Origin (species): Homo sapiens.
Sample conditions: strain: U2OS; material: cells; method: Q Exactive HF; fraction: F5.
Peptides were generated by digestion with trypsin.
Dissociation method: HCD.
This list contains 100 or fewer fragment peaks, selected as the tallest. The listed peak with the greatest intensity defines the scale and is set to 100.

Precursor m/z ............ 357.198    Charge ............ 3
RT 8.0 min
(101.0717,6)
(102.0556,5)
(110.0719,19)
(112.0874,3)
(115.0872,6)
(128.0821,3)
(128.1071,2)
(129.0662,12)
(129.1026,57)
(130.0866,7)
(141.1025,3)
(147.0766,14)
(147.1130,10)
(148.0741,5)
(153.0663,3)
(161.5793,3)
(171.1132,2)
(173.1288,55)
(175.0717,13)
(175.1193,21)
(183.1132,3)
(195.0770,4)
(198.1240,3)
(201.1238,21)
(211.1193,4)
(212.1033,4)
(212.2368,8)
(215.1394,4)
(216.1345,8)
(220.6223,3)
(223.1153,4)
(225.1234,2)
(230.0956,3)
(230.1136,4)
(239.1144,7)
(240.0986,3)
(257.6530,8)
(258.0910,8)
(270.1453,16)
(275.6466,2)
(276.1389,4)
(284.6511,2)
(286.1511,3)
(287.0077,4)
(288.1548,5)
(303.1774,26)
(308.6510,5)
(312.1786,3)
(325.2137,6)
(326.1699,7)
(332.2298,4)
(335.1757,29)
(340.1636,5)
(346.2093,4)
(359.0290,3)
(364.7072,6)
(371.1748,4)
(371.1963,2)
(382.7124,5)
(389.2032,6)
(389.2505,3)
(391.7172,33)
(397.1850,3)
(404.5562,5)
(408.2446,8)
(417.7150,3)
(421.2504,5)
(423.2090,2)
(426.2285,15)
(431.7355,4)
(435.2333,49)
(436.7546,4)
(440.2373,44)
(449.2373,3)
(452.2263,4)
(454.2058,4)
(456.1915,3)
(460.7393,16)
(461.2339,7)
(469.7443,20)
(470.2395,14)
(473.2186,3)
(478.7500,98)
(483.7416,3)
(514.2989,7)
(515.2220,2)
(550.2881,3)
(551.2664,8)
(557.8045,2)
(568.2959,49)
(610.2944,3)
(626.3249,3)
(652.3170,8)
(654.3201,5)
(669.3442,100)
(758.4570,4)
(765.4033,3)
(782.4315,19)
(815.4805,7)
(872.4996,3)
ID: ISSLTQHQR
P(correct): 99%
Source protein: Zinc finger protein 554 (ZNF554, Q86TJ5)
Residues: 392-400
Observed mass: 1068.572 Da
Stretches of unproven order: none
Identified fragments:
  101.0717 immonium Q
  110.0719 immonium H
  112.0874 immonium R-17
  147.0766 internal SS-28
  173.1288 a2
  175.0717 internal SS
  175.1193 y1
  183.1132 b2-18
  201.1238 b2
  212.1033 internal TQ-18
  215.1394 internal LT
  220.6223 y3(2+)
  230.1136 internal TQ
  270.1453 b3-18
  276.1389 y4-17(2+)
  284.6511 y4(2+)
  286.1511 y2-17
  288.1548 b3
  303.1774 y2
  326.1699 y5-18(2+)
  335.1757 y5(2+)
  382.7124 y6-18(2+)
  389.2032 internal SSLT
  391.7172 y6(2+)
  423.2090 y3-17
  426.2285 y7-18(2+)
  435.2333 y7(2+)
  440.2373 y3
  469.7443 y8-18(2+)
  470.2395 y8-17(2+)
  478.7500 y8(2+)
  550.2881 y4-18
  551.2664 y4-17
  568.2959 y4
  652.3170 y5-17
  669.3442 y5
  765.4033 y6-17
  782.4315 y6